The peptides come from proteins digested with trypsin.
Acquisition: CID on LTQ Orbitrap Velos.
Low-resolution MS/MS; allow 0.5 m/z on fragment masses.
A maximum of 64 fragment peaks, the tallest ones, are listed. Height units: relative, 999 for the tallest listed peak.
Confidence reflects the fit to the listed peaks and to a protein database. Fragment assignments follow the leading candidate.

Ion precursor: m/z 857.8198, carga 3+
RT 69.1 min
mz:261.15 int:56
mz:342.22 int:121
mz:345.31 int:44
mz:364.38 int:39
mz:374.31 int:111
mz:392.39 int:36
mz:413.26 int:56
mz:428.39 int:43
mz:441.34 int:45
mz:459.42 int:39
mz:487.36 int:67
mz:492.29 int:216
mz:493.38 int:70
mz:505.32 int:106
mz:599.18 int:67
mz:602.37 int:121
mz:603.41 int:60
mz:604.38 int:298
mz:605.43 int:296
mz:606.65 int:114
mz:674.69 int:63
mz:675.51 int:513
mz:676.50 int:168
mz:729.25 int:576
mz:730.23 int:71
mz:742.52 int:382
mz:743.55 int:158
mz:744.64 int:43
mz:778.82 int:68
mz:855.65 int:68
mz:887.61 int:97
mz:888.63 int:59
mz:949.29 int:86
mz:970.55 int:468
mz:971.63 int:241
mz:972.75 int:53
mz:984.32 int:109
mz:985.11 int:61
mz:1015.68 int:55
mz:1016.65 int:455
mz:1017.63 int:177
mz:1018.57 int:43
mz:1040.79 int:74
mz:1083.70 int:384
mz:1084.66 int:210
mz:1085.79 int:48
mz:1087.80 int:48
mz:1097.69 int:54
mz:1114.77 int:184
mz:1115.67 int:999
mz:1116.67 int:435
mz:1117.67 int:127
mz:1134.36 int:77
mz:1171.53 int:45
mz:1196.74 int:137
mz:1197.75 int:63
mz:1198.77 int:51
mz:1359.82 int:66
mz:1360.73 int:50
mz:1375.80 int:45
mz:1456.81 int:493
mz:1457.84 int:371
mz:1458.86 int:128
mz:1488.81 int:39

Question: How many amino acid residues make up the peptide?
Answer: Residues: 20.

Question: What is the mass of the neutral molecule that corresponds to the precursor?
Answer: Multiplying (m/z − 1.00728) by 3 gives a neutral mass of 2570.438 Da.

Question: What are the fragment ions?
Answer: 345.31 y3, 364.38 a1, 392.39 b1, 428.39 y7++, 487.36 b2-H2O, 492.29 y4, 493.38 y4 iso1, 505.32 b2, 599.18 y10++, 604.38 b3, 605.43 y5, 675.51 b4, 676.50 b4 iso1, 729.25 y12++, 742.52 y6, 743.55 y6 iso1, 855.65 y7, 887.61 b6, 888.63 b6 iso1, 949.29 y16++, 970.55 y8, 971.63 y8 iso1, 984.32 b15++, 1016.65 b7, 1017.63 b7 iso1, 1040.79 b16++, 1083.70 y9, 1084.66 y9 iso1, 1097.69 b8-H2O, 1115.67 b8, 1116.67 b8 iso1, 1196.74 y10, 1197.75 y10 iso1, 1359.82 y11, 1360.73 y11 iso1, 1375.80 b10, 1456.81 y12, 1457.84 y12 iso1, 1488.81 b11

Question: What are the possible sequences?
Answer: (+304.21)-SLVAPDEVPYLLDLHLFLGR 0.99

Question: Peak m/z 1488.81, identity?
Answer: The peak at m/z 1488.81 is b11: the first 11 residues (SLVAPDEVPYL), charge 1+.

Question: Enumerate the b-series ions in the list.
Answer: b1, b2, b3, b4, b6, b7, b8, b10, b11, b15 and b16.